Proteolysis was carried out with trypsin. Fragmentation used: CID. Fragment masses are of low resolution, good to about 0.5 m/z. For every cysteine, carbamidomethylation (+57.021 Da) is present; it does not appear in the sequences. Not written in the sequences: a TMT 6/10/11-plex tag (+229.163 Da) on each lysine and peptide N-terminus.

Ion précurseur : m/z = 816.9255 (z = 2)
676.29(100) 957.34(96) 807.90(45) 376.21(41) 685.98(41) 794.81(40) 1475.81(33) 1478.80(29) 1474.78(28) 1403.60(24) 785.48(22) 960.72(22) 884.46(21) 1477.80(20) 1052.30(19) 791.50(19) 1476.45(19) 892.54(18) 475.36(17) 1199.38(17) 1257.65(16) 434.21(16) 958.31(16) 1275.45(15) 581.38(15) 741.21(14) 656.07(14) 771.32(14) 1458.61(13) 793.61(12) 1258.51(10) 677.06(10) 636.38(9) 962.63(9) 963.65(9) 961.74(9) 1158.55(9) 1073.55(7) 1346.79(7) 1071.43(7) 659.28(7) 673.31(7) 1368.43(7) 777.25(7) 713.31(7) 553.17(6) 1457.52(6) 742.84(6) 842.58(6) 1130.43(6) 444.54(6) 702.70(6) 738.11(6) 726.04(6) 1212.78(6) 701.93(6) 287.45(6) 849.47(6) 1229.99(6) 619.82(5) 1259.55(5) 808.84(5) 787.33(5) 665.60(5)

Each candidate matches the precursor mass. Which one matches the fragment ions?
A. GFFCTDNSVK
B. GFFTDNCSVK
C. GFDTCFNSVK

A fits best. Ion types: b and y; matched: 17 for A, 11 for B and 11 for C.

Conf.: confident, 99%
Ion assignments: 376.21: y1, 434.21: b2, 475.36: y2, 553.17: a3, 581.38: b3, 659.28: y4-NH3, 676.29: y4, 713.31: a4, 741.21: b4, 791.50: y5, 807.90: prec-H2O²⁺, 842.58: b5, 892.54: y6, 957.34: b6, 958.31: b6 isotope, 1052.30: y7, 1071.43: b7, 1130.43: a8, 1158.55: b8, 1199.38: y8, 1257.65: b9, 1258.51: b9 isotope, 1346.79: y9